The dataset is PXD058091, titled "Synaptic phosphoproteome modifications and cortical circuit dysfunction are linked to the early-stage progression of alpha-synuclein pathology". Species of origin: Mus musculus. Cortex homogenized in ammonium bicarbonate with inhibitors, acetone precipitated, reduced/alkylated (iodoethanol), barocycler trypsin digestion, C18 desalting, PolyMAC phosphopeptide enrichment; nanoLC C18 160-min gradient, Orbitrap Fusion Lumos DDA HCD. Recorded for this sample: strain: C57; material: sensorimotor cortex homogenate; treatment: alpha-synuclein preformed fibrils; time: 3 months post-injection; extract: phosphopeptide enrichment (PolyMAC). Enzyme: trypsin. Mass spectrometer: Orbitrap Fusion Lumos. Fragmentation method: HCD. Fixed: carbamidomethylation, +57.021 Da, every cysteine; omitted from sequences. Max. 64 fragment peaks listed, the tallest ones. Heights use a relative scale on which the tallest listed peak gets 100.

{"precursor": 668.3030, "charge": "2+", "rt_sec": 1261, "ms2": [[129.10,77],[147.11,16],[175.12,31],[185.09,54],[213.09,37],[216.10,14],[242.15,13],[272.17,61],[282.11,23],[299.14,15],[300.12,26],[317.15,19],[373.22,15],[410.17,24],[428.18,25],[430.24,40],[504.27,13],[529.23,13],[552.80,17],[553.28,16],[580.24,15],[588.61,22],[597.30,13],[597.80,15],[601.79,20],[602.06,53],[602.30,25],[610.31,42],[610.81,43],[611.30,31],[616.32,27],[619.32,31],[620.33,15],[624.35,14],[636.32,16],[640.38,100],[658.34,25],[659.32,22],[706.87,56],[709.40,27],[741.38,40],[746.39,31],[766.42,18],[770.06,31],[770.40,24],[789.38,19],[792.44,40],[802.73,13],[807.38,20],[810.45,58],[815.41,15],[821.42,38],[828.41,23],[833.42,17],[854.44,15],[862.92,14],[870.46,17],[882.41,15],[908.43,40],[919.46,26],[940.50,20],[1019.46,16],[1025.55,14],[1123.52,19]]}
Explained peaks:
y1 175.12
a2 185.09
b2 213.09
int(SQ) 216.10
y2 272.17
b3-H2O 282.11
int(SQT-H2O) 299.14
b3 300.12
int(SQT) 317.15
y3 373.22
b4-H2O 410.17
b4 428.18
y4 430.24
b5 529.23
precursor-H3PO4 2+ 619.32
y6 640.38
y7-H3PO4 709.40
y7-H2O 789.38
y7 807.38
y8-H3PO4 810.45
y8 908.43
y9-NH3 1019.46
y10-H3PO4 1025.55
y10 1123.52
Proposed peptide: DPSQTS[+79.9663]PLGTPR
Confidence: almost certain
Modified residues: phosphorylation on S6; Intensity explained: 42%; Cleavages seen: 9 of 11; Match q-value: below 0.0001; Organism: Mus musculus; Measured neutral mass: 1334.591 Da